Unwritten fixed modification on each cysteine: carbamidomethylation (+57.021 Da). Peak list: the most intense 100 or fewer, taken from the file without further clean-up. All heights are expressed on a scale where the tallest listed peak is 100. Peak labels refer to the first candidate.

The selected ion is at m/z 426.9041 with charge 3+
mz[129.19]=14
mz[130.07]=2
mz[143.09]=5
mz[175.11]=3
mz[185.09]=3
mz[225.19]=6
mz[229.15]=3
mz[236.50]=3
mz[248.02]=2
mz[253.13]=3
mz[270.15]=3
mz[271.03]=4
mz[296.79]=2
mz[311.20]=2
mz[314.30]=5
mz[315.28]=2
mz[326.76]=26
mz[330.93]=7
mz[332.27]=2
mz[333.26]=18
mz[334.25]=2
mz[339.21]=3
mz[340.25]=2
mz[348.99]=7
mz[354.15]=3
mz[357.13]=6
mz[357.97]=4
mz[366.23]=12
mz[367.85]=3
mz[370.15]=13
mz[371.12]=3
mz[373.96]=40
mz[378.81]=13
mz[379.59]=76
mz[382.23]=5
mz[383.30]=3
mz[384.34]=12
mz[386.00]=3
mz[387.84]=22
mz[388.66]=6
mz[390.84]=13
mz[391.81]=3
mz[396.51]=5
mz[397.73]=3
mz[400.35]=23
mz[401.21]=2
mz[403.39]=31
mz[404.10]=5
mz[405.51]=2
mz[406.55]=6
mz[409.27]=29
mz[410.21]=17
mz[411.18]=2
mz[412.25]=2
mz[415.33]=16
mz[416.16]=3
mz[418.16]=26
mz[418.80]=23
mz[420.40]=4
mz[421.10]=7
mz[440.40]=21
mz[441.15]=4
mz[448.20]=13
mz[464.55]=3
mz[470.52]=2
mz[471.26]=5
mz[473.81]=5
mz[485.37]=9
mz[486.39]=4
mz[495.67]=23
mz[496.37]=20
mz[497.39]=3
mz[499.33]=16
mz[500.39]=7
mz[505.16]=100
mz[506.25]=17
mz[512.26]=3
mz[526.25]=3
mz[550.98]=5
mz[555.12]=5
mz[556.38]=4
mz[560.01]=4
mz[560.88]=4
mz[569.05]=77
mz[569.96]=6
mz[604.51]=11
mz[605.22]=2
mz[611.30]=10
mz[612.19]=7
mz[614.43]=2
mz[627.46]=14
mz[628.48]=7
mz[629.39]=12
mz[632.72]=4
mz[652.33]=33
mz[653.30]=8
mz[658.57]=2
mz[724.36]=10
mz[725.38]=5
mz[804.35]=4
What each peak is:
175.11	y1
333.26	y3
448.20	y4
652.33	y6
326.76	y6++
390.84	y7++
440.40	y8++
569.05	y10++
379.59	y10+++
604.51	y11++
403.39	y11+++
143.09	b2
400.35	b4
499.33	b5
627.46	b6
387.84	b7++
378.81	b7-H2O++
505.16	y5 or y9++
401.21	b4 isotope
500.39	b5 isotope
628.48	b6 isotope
653.30	y6 isotope
Putative peptide: AAKEVKFGDSAR
Posterior probability: 99%
Mods: none
Formula: C55H91N17O18
Calculated monoisotopic mass: 1277.6728 Da
Intensity explained: 50%
Bonds covered: 9 of 11
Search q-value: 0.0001
Order not shown by the fragments: K3-E4, S10-A11

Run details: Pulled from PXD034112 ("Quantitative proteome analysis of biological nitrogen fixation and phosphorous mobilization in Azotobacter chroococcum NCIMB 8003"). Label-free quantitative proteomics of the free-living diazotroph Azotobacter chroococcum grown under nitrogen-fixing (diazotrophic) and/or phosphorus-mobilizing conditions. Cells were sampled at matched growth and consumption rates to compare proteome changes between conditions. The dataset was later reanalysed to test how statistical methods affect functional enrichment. Experimental condition: organism: Azotobacter chroococcum; strain: NCIMB 8003; material: cells. Protease: trypsin. Measured on Orbitrap Fusion (CID). Low-resolution MS/MS; allow 0.5 m/z on fragment masses.